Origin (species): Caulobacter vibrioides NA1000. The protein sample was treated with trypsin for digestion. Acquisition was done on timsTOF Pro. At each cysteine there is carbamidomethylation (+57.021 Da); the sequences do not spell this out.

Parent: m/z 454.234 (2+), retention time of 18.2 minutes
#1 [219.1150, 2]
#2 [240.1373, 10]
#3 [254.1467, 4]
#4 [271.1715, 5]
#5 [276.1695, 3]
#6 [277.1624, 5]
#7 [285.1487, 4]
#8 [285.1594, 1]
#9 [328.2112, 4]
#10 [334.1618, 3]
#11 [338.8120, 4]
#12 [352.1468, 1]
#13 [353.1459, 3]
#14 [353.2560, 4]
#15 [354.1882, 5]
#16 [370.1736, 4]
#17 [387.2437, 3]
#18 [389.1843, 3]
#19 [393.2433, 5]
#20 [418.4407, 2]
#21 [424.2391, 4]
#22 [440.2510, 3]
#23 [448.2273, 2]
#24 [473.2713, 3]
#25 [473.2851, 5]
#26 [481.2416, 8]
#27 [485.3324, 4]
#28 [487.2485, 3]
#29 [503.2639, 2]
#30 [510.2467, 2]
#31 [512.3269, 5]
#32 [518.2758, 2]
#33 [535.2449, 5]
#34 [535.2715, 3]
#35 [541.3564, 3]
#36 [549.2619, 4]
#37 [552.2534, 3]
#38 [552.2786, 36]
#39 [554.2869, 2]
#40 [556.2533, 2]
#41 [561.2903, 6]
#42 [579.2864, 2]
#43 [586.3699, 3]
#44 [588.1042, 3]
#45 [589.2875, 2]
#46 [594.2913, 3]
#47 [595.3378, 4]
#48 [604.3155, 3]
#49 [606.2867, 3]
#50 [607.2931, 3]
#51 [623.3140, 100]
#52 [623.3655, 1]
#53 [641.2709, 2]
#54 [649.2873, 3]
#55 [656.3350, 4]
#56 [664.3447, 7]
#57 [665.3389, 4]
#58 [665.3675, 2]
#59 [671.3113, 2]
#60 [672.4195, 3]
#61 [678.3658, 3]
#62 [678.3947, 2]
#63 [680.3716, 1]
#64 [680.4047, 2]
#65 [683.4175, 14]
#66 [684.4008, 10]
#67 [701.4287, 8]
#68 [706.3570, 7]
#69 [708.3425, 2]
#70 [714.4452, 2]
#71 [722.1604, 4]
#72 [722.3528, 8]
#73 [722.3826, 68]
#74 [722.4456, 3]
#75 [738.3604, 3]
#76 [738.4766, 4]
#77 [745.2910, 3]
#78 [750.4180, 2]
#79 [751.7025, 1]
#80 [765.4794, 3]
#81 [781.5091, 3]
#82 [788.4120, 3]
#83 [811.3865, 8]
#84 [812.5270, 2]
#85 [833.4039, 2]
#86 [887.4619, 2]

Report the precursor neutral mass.
906.453 Da, from (m/z − 1.00728) × 2.

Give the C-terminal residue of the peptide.
Residue: arginine (R).

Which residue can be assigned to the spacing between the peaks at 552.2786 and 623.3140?
The gap comes to 71.0354. The residue that fits is alanine (A), residue mass 71.0371.

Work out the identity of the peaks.
y2 at 276.17 | y4 at 552.28 | y5 at 623.31 | y6 at 722.38 | b3 at 285.16 | b5 at 503.26 | y4-17 at 535.24 | y5-17 at 606.29 | y7-17 at 833.40 | int. AF at 219.12

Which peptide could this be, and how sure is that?
#1 GQVAFETR 0.95